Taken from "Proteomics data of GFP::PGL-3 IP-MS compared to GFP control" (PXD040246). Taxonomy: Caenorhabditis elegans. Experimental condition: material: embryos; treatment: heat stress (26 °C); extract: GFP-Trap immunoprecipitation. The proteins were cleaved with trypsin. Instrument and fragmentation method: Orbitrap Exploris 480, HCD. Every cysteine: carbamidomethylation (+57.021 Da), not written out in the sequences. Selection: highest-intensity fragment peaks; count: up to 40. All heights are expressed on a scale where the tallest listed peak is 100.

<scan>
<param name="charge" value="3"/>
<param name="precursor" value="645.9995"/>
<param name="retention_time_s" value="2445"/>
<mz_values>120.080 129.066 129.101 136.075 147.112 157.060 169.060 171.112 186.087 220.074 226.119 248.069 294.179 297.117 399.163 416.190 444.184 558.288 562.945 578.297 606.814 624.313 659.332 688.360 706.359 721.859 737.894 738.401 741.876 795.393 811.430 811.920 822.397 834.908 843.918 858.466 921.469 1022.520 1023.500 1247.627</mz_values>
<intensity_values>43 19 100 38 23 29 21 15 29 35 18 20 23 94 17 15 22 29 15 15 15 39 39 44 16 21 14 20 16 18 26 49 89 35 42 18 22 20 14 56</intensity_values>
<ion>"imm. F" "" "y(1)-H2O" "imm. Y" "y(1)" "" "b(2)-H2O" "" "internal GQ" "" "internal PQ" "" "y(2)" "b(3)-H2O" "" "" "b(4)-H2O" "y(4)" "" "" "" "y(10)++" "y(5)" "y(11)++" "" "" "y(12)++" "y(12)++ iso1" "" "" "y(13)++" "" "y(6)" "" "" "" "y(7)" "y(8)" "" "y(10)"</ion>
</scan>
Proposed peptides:
1. EGQFVKPQTVYTYTFK (99%)
Formula: C92H134N20O26; Monoisotopic mass: 1934.9778 Da; Measured neutral mass: 1934.977 Da; Order not fixed by the main ion series: E1-Q3, P7-Q8, Y13-T14